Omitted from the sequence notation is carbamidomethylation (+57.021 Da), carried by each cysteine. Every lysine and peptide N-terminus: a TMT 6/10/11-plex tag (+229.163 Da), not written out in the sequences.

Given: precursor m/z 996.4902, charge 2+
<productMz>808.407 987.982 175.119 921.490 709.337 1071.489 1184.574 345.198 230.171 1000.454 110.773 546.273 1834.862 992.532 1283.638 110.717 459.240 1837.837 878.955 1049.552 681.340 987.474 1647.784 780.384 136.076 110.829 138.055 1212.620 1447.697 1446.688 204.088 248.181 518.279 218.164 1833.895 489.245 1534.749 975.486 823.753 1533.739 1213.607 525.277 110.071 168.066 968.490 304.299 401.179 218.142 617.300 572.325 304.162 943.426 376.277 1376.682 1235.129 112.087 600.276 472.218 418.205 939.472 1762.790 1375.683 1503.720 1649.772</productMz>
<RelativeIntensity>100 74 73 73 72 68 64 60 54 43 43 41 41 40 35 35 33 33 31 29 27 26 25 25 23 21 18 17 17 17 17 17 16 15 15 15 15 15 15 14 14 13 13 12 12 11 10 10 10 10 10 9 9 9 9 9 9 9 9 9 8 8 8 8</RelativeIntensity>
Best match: DNSYVIAGYYQANER
Confidence in the match: almost certain, 99%
Molecular formula: C85[13C]4H131N22[15N]O29; Precursor error: +3.6 ppm; Bonds covered: 14 of 14; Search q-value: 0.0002; Source protein: ER membrane protein complex subunit 8 (Emc8, Q5FVL2); Protein positions: 81-95; Measured neutral mass: 1990.966 Da; Residues the ladder does not order: none
Ions assigned:
immonium R-NH3: 112.09
immonium Y: 136.08
y1+: 175.12
whole tag: 230.17
y2+: 304.16
b1+: 345.20
y3-NH3+: 401.18
y3+: 418.21
b2+: 459.24
y7++: 472.22
y4+: 489.25
a3+: 518.28
b3+: 546.27
y5-NH3+: 600.28
y5+: 617.30
a4+: 681.34
b4+: 709.34
b5+: 808.41
b6+: 921.49
y7+: 943.43
precursor-H2O++: 987.47
precursor-NH3++: 987.98
b7+: 992.53
y8+: 1000.45
b8+: 1049.55
y9+: 1071.49
y10+: 1184.57
b9+: 1212.62
y11+: 1283.64
b10+: 1375.68
b10+ M+1: 1376.68
b11+: 1503.72
y13+: 1533.74
y13+ M+1: 1534.75
y14+: 1647.78

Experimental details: Sample from Rattus norvegicus. The protease here was trypsin. The instrument was Q Exactive HF, and the fragmentation method was HCD.